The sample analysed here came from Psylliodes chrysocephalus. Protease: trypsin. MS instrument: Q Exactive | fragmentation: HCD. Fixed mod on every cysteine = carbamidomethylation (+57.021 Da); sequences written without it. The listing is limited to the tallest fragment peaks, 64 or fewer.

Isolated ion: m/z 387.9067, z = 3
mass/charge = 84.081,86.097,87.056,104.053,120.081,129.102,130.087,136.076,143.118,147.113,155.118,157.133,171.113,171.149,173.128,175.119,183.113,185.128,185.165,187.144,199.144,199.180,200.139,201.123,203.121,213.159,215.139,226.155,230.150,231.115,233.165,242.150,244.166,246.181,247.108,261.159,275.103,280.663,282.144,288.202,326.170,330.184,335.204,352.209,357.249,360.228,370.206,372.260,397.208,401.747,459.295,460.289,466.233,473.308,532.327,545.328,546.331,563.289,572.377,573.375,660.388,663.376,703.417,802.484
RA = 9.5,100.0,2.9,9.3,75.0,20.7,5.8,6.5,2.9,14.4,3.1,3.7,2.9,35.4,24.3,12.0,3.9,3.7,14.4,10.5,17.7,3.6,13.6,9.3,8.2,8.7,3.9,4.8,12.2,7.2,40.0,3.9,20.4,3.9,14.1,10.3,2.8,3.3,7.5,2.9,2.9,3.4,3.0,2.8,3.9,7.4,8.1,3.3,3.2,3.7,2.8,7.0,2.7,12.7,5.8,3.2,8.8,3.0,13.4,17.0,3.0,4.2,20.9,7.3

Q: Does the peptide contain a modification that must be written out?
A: None to report.

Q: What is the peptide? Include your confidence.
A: FIVVMVTKPK (confidence 0.99)

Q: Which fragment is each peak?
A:
immonium K-NH3 84.081
immonium L/I 86.097
immonium M 104.053
immonium F 120.081
y1-H2O 129.102
y1-NH3 130.087
y1 147.113
VV-CO internal 171.149
VT-CO internal 173.128
VT-H2O internal 183.113
IV-CO internal 185.165
VV internal 199.144
VT internal 201.123
VM-CO internal 203.121
IV internal 213.159
y2-H2O 226.155
TK internal 230.150
VM internal 231.115
a2 233.165
y2 244.166
b2 261.159
VVM internal 330.184
y6 2+ 352.209
b3 360.228
y3 372.260
y7 2+ 401.747
b4 459.295
y4 473.308
y5 572.377
y6 703.417
y7 802.484

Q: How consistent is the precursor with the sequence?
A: The calculated value is m/z 387.9070, and the resulting error is -0.7 ppm.

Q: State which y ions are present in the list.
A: y1, y2, y3, y4, y5, y6 and y7.

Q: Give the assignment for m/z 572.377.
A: What appears at m/z 572.377 is y5, namely the last 5 residues (VTKPK), charge 1+.